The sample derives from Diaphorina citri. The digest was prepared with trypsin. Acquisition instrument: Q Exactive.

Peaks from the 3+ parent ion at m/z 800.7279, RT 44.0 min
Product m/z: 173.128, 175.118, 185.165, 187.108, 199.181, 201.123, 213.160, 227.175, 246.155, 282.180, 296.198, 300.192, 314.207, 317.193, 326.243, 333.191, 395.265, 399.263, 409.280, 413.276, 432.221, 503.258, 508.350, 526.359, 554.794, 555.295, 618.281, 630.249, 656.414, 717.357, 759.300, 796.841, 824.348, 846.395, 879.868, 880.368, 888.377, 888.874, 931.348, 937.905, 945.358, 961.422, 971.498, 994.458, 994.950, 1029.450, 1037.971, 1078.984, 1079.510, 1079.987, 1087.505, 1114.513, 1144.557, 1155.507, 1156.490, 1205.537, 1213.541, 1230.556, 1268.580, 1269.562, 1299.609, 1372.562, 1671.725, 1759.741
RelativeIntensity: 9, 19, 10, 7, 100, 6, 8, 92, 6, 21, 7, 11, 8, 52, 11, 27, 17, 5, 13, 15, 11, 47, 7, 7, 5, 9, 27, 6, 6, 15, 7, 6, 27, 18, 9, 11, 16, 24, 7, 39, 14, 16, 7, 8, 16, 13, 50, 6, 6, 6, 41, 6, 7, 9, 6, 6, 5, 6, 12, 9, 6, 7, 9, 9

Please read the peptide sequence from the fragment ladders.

Charge 3+ and m/z 800.7279 put the neutral mass of the precursor at 2399.162 Da.

y ladder as read from the C-terminus, with water plus a proton (19.018) as the base:
y1 175.118: +156.100 = R
y2 246.155: +71.037 = A
y3 317.193: +71.038 = A
y4 432.221: +115.028 = D
y5 503.258: +71.037 = A
y6 618.281: +115.023 = D
y7 717.357: +99.076 = V
y8 846.395: +129.038 = E
y9 961.422: +115.027 = D
Between the last y ion and the whole peptide (MH+): 1438.75 = unidentified residues

b series, N-terminal end first, starting from the mass of a proton (1.007):
b2 227.175: +226.168 = maybe L/I + L/I
b3 326.243: +99.068 = V
b4 413.276: +87.033 = S
b5 526.359: +113.083 = L/I

The complement of y 961.422 lies 913.40 from b 526.359: unidentified residues

Result: {226.168}VSL{913.40}DEVDADAAR, incomplete where a mass is shown. L stands for leucine or isoleucine, which have the same mass.

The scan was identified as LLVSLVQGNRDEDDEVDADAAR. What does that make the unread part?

LL accounts for the 226.168 gap (calc. 226.168).
VQGNRDED accounts for the 913.40 gap (calc. 913.389).
Calculated mass 2399.156 Da; observed 2399.162 Da.

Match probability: 0.99
Peak identities: 173.128 = int(SL-28), 175.118 = y1, 185.165 = int(LV-28), 187.108 = int(VS), 199.181 = a2, 201.123 = int(SL), 213.160 = int(LV), 227.175 = b2, 246.155 = y2, 282.180 = int(LVS-18), 300.192 = int(LVS), 317.193 = y3, 326.243 = b3, 395.265 = b4-18, 399.263 = int(VSLV), 413.276 = b4, 432.221 = y4, 503.258 = y5, 508.350 = b5-18, 526.359 = b5, 618.281 = y6, 717.357 = y7, 824.348 = y15^2, 846.395 = y8, 879.868 = y16-17^2, 880.368 = y16-17^2 isotope, 888.377 = y16^2, 888.874 = y16^2 isotope, 937.905 = y17^2, 961.422 = y9, 994.458 = y18^2, 1029.450 = y19-17^2, 1037.971 = y19^2, 1078.984 = y20-17^2, 1087.505 = y20^2